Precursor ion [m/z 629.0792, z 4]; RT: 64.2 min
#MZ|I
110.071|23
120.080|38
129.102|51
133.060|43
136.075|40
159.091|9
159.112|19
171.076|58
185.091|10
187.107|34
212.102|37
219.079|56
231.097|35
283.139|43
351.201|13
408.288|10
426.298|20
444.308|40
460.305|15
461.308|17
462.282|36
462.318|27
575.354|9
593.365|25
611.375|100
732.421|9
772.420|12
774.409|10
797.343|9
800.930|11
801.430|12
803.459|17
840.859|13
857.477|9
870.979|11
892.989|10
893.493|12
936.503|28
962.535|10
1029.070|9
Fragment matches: 133.060 y1 +N, 800.930 y14^2, 857.477 y15^2 +L, 892.989 y16^2 +A, 936.503 y17^2 +S, 219.079 a2, 110.071 imm. H, 801.430 y14^2 iso1, 893.493 y16^2 iso1
Proposed peptides: {"DMPNALSALSDLHAHKLRVDPVN": "60%"}

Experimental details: Origin (species): Homo sapiens. The peptides under study were measured in the absence of a protease digestion step. The measurements used LTQ Orbitrap as the mass spectrometer and HCD for fragmentation.